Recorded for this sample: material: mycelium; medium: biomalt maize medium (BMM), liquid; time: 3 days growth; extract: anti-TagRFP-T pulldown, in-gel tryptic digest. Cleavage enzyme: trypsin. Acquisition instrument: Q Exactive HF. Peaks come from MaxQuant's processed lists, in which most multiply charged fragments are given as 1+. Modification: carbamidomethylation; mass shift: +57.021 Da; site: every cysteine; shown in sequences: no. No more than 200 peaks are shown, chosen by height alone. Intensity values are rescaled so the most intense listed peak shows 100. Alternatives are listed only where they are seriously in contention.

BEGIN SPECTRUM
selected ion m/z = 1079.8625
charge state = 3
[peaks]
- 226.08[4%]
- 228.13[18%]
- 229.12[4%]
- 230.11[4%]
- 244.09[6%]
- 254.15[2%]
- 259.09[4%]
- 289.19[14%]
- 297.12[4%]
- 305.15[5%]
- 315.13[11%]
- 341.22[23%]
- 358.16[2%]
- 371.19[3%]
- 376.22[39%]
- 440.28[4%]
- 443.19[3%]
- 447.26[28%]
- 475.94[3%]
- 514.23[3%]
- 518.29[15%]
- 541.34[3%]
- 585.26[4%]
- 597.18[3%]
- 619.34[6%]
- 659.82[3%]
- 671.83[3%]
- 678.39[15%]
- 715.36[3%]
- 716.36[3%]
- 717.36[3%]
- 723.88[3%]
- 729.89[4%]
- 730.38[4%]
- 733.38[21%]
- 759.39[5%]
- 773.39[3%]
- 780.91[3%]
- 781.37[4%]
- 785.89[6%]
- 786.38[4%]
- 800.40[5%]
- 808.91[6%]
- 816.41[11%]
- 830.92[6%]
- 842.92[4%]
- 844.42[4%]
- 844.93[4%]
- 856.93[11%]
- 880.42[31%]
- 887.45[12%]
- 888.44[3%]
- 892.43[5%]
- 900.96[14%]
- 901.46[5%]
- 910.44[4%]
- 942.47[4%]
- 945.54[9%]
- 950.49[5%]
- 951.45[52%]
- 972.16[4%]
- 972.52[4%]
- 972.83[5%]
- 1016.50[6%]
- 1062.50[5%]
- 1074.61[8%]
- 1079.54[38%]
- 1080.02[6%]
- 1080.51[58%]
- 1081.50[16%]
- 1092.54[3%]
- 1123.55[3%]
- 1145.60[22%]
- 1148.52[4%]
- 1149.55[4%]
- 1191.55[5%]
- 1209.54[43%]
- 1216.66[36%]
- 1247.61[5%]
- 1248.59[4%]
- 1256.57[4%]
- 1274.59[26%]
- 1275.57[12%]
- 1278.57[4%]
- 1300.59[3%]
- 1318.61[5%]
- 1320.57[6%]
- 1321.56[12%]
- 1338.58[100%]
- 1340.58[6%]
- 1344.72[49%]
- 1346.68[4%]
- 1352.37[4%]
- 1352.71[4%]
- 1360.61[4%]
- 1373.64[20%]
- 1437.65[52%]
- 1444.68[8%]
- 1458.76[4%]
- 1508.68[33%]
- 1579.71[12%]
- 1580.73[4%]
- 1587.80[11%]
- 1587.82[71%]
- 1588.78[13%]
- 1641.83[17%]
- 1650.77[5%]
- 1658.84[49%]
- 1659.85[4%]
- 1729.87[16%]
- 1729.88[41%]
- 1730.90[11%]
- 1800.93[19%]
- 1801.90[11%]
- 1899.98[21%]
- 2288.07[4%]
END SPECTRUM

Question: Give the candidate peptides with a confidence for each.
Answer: NLIVTHPGLEAAQNEAAAVEEEAM[Oxidation]NTAASAAK (very strong, 99%)

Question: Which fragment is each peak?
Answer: 226.08 int NE-H2O, 228.13 b2, 229.12 int VE, 230.11 int AAS, 244.09 int NE, 259.09 int EE, 289.19 y3, 297.12 int NEA-H2O, 315.13 int NEA, 341.22 b3, 358.16 int VEE, 371.19 int GLEA, 376.22 y4, 440.28 b4, 443.19 int AQNE, 447.26 y5, 518.29 y6, 541.34 b5, 619.34 y7, 678.39 b6, 715.36 y8-H2O, 716.36 y8-NH3, 729.89 b14++, 733.38 y8, 781.37 y16-H2O++, 785.89 b15-NH3++, 816.41 y9-CH4SO, 856.93 b17-NH3++, 880.42 y9, 887.45 y10-CH4SO, 892.43 b18-NH3++, 900.96 b18++, 945.54 b9, 950.49 b19++, 951.45 y10, 1016.50 y11-CH4SO, 1062.50 y11-H2O, 1074.61 b10, 1209.54 y12, 1216.66 b12, 1274.59 y13-CH4SO, 1320.57 y13-H2O, 1321.56 y13-NH3, 1338.58 y13, 1344.72 b13, 1373.64 y14-CH4SO, 1437.65 y14, 1458.76 b14, 1508.68 y15, 1579.71 y16, 1587.82 b15, 1641.83 b16-NH3, 1650.77 y17, 1658.84 b16, 1659.85 b16 13C, 1729.88 b17, 1730.90 b17 13C, 1800.93 b18, 1899.98 b19